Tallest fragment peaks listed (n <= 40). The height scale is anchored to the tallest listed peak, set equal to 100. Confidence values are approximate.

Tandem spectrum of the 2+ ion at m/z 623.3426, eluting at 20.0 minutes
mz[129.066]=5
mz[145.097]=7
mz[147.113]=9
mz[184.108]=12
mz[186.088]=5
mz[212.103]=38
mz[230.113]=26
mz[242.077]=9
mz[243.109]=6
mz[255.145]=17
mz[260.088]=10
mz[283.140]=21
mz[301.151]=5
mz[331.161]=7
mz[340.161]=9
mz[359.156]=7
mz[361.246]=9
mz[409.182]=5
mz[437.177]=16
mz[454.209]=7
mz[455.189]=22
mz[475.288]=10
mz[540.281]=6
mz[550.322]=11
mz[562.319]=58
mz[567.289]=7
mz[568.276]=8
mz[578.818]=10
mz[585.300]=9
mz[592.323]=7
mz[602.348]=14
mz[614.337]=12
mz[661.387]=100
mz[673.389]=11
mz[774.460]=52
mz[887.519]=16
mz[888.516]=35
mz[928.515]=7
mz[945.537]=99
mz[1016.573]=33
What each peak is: 129.066 = b2 | 147.113 = y1 | 212.103 = b3-H2O | 230.113 = b3 | 243.109 = int AGN | 283.140 = b4-H2O | 301.151 = b4 | 340.161 = b5-H2O | 361.246 = y3 | 454.209 = b6-H2O | 455.189 = b6-NH3 | 475.288 = y4 | 562.319 = y5 | 567.289 = b7-H2O | 568.276 = b7-NH3 | 578.818 = y12-H2O²⁺ | 585.300 = b7 | 614.337 = parent-H2O²⁺ | 661.387 = y6 | 888.516 = y8 | 928.515 = y9-NH3 | 945.537 = y9 | 1016.573 = y10
What it could be:
1) AGTAGNIVSNTIK: 99%
Modified residues: none
Theoretical neutral mass: 1244.6725 Da
Precursor error: -1.5 ppm
Matched intensity: 72%
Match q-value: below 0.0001
Stretches of unproven order: A1-G2, N6-I7, T11-I12

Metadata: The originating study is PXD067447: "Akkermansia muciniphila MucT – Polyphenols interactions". The material is from Akkermansia muciniphila ATCC BAA-835. Conditions of this sample: strain: MucT (ATCC BAA-835); material: cells; medium: basal medium; treatment: vehicle control; time: 21 h. The enzyme used for digestion was trypsin. Instrument used: Orbitrap Exploris 480. Fragmentation used: HCD.